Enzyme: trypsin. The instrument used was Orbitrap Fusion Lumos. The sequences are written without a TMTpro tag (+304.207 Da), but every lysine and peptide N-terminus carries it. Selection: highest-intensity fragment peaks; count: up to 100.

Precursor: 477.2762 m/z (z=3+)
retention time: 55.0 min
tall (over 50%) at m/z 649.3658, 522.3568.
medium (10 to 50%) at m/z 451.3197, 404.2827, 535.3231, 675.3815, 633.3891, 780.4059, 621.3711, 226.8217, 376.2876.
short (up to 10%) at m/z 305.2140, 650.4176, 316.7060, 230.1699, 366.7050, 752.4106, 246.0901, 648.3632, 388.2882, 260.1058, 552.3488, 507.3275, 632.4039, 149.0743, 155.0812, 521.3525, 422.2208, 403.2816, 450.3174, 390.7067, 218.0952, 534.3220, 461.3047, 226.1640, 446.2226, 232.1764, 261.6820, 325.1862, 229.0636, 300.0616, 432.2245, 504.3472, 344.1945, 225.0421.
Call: VMNMQAK
Certainty: 0.99
Other possibilities: none
Modified residues: only the fixed ones
Formula: C49[13C]14H110N12[15N]4O16S2
Precursor mass error: -0.7 ppm
Bond coverage: 6 of 6
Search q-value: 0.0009
Observed mass: 1428.807 Da
Residues whose order the peaks leave open: none
Identified fragments:
* 451.3197 = y1 +K
* 226.1640 = y1²⁺
* 522.3568 = y2 +A
* 261.6820 = y2²⁺
* 650.4176 = y3 +Q
* 404.2827 = b1 +V
* 535.3231 = b2 +M
* 649.3658 = b3 +N
* 780.4059 = b4 +M
* 504.3472 = y2-H2O
* 632.4039 = y3-H2O
* 633.3891 = y3-NH3
* 376.2876 = a1
* 507.3275 = a2
* 621.3711 = a3
* 752.4106 = a4
* 218.0952 = int MN-CO
* 246.0901 = int MN
* 260.1058 = int MQ
* 305.2140 = whole tag